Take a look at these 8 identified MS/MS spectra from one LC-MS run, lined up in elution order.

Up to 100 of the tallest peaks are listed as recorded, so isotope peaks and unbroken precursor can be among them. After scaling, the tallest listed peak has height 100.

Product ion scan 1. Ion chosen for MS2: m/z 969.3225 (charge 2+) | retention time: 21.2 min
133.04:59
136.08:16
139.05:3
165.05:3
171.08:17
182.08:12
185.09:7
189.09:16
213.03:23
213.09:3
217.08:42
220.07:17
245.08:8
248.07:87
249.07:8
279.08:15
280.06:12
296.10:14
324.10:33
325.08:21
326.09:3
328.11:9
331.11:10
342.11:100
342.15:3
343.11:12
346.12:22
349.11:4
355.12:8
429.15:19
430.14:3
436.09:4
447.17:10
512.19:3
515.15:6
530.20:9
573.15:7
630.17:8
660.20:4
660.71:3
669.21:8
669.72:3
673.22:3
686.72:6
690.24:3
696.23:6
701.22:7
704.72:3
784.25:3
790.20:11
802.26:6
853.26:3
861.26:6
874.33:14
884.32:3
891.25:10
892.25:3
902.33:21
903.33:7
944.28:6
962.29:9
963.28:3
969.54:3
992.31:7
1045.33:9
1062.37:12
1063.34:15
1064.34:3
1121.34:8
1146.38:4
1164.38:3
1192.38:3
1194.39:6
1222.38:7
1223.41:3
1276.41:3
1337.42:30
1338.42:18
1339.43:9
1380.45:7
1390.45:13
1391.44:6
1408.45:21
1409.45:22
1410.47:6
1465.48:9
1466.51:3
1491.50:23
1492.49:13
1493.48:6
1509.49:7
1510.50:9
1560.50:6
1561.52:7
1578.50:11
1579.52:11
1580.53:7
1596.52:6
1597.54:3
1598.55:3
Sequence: TDETTC(cam)GHC(cam)C(cam)DATSC(cam)Y
Confidence: very high, 99%
Fragment ions: 133.04 = imm(C(cam)); 136.08 = imm(Y); 182.08 = y1; 189.09 = a2; 217.08 = b2; 220.07 = int. SC(cam)-CO; 245.08 = int. DE; 248.07 = int. SC(cam); 249.07 = int. SC(cam) isotope; 324.10 = y2-H2O; 328.11 = b3-H2O; 331.11 = int. TSC(cam)-H2O; 342.11 = y2; 343.11 = y2 isotope; 346.12 = b3; 349.11 = int. TSC(cam); 355.12 = int. C(cam)GH; 429.15 = y3; 436.09 = int. C(cam)C(cam)D; 447.17 = b4; 515.15 = int. C(cam)GHC(cam); 530.20 = b5-H2O; 573.15 = int. HC(cam)C(cam)D; 660.20 = b11-H2O++; 660.71 = b11-H2O++ isotope; 669.21 = b11++; 669.72 = b11++ isotope; 686.72 = y11-H2O++; 690.24 = b6-H2O; 704.72 = b12++; 874.33 = a8; 884.32 = b8-H2O; 902.33 = b8; 903.33 = b8 isotope; 1062.37 = b9; 1194.39 = a10; 1222.38 = b10; 1337.42 = b11; 1338.42 = b11 isotope; 1339.43 = b11 2nd isotope; 1380.45 = a12; 1390.45 = y11; 1391.44 = y11 isotope; 1408.45 = b12; 1409.45 = b12 isotope; 1410.47 = b12 2nd isotope; 1491.50 = y12; 1492.49 = y12 isotope; 1493.48 = y12 2nd isotope; 1509.49 = b13; 1510.50 = b13 isotope; 1578.50 = b14-H2O; 1596.52 = b14; 1597.54 = b14 isotope; 1598.55 = b14 2nd isotope

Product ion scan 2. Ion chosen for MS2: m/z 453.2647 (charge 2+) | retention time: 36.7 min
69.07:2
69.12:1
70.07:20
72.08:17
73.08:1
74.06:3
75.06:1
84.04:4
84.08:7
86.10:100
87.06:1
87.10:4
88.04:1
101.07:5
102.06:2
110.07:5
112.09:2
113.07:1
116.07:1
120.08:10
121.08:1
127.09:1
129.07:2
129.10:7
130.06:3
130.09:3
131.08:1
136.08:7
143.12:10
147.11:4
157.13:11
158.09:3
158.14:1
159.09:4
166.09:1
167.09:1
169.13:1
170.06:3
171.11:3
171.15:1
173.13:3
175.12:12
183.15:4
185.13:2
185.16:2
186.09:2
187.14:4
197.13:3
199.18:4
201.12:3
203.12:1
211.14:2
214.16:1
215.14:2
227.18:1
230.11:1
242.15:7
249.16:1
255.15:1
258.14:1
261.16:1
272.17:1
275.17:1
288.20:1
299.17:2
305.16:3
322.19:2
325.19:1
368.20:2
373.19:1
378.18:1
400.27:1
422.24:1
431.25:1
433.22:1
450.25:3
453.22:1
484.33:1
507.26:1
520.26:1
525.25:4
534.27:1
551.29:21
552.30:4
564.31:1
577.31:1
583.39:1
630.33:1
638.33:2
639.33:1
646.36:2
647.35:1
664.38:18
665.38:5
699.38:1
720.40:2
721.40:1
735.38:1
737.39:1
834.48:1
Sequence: AGIITQFR
Confidence: very high, 99%
Fragment ions: 74.06 = imm(T); 84.04 = imm(Q-NH3); 86.10 = imm(L/I); 87.10 = imm(L/I) isotope; 101.07 = a2; 112.09 = imm(R-NH3); 120.08 = imm(F); 121.08 = imm(F) isotope; 129.07 = b2; 143.12 = int. GI-CO; 158.09 = y1-NH3; 171.11 = int. GI; 175.12 = y1; 187.14 = int. IT-CO; 197.13 = int. IT-H2O; 199.18 = int. II-CO; 214.16 = a3; 215.14 = int. IT; 227.18 = int. II; 230.11 = int. TQ; 242.15 = b3; 305.16 = y2-NH3; 322.19 = y2; 433.22 = y3-NH3; 450.25 = y3; 534.27 = y4-NH3; 551.29 = y4; 552.30 = y4 isotope; 646.36 = y5-H2O; 647.35 = y5-NH3; 664.38 = y5; 665.38 = y5 isotope; 834.48 = y7

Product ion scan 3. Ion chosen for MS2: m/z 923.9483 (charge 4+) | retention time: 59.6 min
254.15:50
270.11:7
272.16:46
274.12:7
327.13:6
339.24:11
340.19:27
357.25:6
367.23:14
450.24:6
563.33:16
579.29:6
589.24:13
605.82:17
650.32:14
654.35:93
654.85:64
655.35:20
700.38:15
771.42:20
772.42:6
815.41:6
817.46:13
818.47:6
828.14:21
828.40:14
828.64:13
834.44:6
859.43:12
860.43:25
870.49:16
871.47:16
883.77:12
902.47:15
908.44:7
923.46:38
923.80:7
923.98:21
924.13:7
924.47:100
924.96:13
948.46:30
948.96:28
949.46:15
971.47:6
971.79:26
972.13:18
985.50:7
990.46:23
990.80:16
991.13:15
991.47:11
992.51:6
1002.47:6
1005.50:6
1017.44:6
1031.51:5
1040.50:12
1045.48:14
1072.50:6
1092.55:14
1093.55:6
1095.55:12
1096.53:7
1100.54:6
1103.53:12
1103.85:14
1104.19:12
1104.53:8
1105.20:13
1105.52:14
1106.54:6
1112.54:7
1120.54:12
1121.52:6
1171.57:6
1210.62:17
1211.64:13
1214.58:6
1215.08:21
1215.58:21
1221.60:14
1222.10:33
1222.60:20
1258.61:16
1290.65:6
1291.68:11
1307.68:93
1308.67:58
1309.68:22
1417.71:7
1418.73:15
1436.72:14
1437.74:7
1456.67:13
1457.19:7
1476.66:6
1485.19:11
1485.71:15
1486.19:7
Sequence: LASLPELGPGGSWSTC(cam)AIGC(cam)NKEPPQDVAHLQFR
Confidence: high, 90%
Fragment ions: 254.15 = b3-H2O; 272.16 = b3; 274.12 = int. SW; 340.19 = int. LPE; 367.23 = b4-H2O; 450.24 = y3; 563.33 = y4; 605.82 = y10++; 654.35 = y11++; 654.85 = y11++ isotope; 655.35 = y11++ 2nd isotope; 700.38 = y5; 771.42 = y6; 772.42 = y6 isotope; 870.49 = y7; 948.46 = y16++; 948.96 = y16++ isotope; 949.46 = y16++ 2nd isotope; 985.50 = y8; 990.46 = y27+++; 990.80 = y27+++ isotope; 991.13 = y27+++ 2nd isotope; 991.47 = y27+++ 3rd isotope; 1031.51 = y18-H2O++; 1096.53 = y9-NH3; 1103.53 = y30+++; 1103.85 = y30+++ isotope; 1104.19 = y30+++ 2nd isotope; 1104.53 = y30+++ 3rd isotope; 1120.54 = y19++; 1210.62 = y10; 1214.58 = y21++; 1290.65 = y11-NH3; 1307.68 = y11; 1418.73 = y12-H2O; 1436.72 = y12; 1456.67 = y26++; 1476.66 = y27-NH3++; 1485.19 = y27++

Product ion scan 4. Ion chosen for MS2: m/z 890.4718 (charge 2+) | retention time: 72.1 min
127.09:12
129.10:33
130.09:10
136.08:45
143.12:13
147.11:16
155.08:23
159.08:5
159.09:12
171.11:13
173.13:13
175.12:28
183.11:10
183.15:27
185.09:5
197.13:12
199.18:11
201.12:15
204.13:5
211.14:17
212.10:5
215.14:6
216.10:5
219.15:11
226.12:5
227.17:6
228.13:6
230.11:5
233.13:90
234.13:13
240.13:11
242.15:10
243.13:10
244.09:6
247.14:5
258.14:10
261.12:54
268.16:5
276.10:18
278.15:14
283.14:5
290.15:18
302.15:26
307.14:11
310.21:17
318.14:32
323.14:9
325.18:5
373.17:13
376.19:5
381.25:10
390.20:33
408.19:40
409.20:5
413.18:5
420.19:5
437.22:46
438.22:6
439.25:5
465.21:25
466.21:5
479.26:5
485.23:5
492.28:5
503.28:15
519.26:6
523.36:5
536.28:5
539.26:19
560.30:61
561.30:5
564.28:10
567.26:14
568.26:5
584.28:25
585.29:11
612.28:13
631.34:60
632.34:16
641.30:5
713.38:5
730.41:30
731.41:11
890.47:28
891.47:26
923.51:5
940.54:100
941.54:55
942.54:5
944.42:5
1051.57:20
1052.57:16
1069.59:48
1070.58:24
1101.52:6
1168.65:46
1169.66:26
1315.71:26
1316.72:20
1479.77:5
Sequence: FGPYFVEPIVAGLNEK
Confidence: very high, 99%
Fragment ions: 129.10 = y1-H2O; 130.09 = y1-NH3; 136.08 = imm(Y); 147.11 = y1; 228.13 = int. VAG; 242.15 = int. AGL; 258.14 = y2-H2O; 302.15 = b3; 310.21 = int. PIV; 318.14 = int. GPY; 373.17 = y3-NH3; 376.19 = int. FVE; 381.25 = int. PIVA; 390.20 = y3; 408.19 = int. PYF; 437.22 = a4; 438.22 = a4 isotope; 439.25 = int. VEPI; 465.21 = b4; 466.21 = b4 isotope; 503.28 = y4; 560.30 = y5; 561.30 = y5 isotope; 584.28 = a5; 585.29 = a5 isotope; 612.28 = b5; 631.34 = y6; 632.34 = y6 isotope; 713.38 = y7-NH3; 730.41 = y7; 731.41 = y7 isotope; 923.51 = y9-NH3; 940.54 = y9; 941.54 = y9 isotope; 1051.57 = y10-H2O; 1052.57 = y10-H2O isotope; 1069.59 = y10; 1070.58 = y10 isotope; 1168.65 = y11; 1169.66 = y11 isotope; 1315.71 = y12; 1316.72 = y12 isotope

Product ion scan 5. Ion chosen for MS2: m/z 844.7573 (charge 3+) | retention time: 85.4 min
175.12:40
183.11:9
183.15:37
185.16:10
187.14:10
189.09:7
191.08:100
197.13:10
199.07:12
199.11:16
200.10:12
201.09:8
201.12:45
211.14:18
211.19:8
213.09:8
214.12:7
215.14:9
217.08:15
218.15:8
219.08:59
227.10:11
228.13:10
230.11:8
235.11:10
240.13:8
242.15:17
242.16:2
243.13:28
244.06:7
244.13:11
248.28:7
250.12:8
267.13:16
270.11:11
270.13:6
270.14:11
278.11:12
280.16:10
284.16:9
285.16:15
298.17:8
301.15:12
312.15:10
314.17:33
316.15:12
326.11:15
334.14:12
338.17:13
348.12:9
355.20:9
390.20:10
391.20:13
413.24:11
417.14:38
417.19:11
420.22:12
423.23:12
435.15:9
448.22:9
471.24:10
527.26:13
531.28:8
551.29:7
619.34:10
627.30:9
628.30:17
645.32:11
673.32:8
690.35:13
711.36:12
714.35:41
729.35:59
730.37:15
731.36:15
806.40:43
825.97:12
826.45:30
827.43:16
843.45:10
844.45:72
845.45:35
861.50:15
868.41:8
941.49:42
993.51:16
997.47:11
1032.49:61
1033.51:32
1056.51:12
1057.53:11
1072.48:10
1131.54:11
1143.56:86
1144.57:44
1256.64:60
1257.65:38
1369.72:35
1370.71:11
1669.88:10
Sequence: SMESISEVTAQLISDVITTHNEK
Confidence: very high, 99%
Fragment ions: 191.08 = a2; 219.08 = b2; 301.15 = int. TAQ; 316.15 = int. SEV; 348.12 = b3; 390.20 = y3; 417.14 = b4-H2O; 435.15 = b4; 527.26 = y4; 628.30 = y5; 729.35 = y6; 941.49 = y8; 1056.51 = y9; 1143.56 = y10; 1144.57 = y10 isotope; 1256.64 = y11; 1257.65 = y11 isotope; 1369.72 = y12; 1669.88 = y15

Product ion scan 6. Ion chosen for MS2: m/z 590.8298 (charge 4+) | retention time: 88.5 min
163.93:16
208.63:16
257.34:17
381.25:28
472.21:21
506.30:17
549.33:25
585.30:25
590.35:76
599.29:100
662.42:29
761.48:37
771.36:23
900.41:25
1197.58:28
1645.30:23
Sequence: APAVLPLVLAAFPSIEWIHC(cam)R
Confidence: high, 90%
Fragment ions: 381.25 = int. PAVL; 472.21 = y3; 549.33 = b6; 585.30 = y4; 599.29 = y9++; 662.42 = b7; 761.48 = b8; 771.36 = y5; 900.41 = y6; 1197.58 = y9

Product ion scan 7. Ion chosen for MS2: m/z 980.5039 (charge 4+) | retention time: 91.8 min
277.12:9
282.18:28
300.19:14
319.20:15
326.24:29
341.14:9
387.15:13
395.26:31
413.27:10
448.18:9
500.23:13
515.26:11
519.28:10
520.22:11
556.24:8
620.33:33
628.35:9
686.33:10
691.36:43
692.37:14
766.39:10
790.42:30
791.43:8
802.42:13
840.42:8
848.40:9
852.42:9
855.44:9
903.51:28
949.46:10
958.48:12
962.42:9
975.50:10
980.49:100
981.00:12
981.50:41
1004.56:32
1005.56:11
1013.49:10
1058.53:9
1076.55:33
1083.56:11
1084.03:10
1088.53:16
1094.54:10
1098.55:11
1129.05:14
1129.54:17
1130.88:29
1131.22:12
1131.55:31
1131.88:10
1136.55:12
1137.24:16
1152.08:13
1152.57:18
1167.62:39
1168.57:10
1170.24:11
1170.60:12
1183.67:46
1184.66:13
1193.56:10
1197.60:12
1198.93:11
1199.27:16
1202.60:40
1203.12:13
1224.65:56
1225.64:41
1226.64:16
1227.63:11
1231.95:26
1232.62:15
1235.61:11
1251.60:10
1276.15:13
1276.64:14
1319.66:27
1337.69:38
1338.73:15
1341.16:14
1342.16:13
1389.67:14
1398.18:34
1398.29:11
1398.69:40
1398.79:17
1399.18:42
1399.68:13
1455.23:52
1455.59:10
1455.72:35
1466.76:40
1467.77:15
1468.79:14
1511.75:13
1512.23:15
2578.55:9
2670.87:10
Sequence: ILVSVQEELIDEFTHSAYQLHELGYTLVATEATAK
Confidence: very high, 99%
Fragment ions: 282.18 = int. LVS-H2O; 300.19 = int. LVS; 319.20 = y3; 326.24 = b3; 387.15 = int. QEE; 395.26 = b4-H2O; 413.27 = b4; 500.23 = int. QEEL; 519.28 = y5; 620.33 = y6; 691.36 = y7; 692.37 = y7 isotope; 790.42 = y8; 802.42 = y15++; 903.51 = y9; 1004.56 = y10; 1005.56 = y10 isotope; 1083.56 = y20++; 1136.55 = y30+++; 1152.08 = y21++; 1152.57 = y21++ isotope; 1167.62 = y11; 1202.60 = y22++; 1224.65 = y12; 1276.15 = y23++; 1389.67 = y25-NH3++; 1398.18 = y25++; 1398.69 = y25++ isotope; 1399.18 = y25++ 2nd isotope; 1399.68 = y25++ 3rd isotope; 1466.76 = y14; 1467.77 = y14 isotope

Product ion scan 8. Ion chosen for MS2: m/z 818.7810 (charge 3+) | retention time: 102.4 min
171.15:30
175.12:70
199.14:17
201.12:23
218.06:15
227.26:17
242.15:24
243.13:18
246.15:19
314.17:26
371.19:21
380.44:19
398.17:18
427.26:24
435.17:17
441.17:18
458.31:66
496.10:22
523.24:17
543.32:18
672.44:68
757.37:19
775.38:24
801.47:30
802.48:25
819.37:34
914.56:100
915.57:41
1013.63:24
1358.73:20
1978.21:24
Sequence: VVDLLDAQDGAGWTVLETLVLAR
Confidence: high, 90%
Fragment ions: 171.15 = a2; 175.12 = y1; 199.14 = b2; 201.12 = int. TV; 243.13 = int. LE; 246.15 = y2; 314.17 = b3; 427.26 = b4; 458.31 = y4; 672.44 = y6; 801.47 = y7; 802.48 = y7 isotope; 914.56 = y8; 915.57 = y8 isotope; 1013.63 = y9

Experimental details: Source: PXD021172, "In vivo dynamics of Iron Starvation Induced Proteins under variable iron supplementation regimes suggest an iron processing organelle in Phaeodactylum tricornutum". The sample comes from Phaeodactylum tricornutum. Sample details: material: cells. The peptides result from digestion with trypsin. The mass spectrometer used for acquisition was Q Exactive Plus.